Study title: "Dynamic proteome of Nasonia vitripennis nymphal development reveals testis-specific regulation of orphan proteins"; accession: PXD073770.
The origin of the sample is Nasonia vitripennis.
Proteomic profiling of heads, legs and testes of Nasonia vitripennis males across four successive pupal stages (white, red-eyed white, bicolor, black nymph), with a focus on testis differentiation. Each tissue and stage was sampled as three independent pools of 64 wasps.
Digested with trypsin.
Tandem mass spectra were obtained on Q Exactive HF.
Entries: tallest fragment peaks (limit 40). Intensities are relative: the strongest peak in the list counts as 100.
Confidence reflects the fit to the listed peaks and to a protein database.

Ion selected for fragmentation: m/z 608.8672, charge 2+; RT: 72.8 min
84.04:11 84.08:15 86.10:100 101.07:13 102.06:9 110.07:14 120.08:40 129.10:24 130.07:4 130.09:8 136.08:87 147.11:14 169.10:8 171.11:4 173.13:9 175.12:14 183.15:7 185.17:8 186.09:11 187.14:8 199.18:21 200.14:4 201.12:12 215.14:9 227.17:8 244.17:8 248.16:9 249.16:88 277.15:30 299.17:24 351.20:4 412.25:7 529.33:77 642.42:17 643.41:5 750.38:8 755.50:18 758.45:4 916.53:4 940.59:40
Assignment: YLGQLIPAITK
Confidence: almost certain
Mods: none; Calculated monoisotopic mass: 1215.7227 Da; Mass error: -2.4 ppm; Bonds covered: 6 of 10; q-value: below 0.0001; Neutral mass: 1215.720 Da
Fragment ions: 147.11 y1 +K, 248.16 y2 +T, 529.33 y5 +PAI, 642.42 y6 +I, 755.50 y7 +L, 940.59 y9 +GQ, 277.15 b2 +YL, 129.10 y1-H2O, 130.09 y1-NH3, 249.16 a2, 169.10 int. PA, 171.11 int. LG, 186.09 int. GQ, 187.14 int. IT-CO, 199.18 int. LI-CO, 215.14 int. IT, 227.17 int. LI, 299.17 int. LGQ, 412.25 int. LGQL, 84.04 imm(Q-NH3), 84.08 imm(K-NH3), 86.10 imm(L/I), 101.07 imm(Q), 136.08 imm(Y)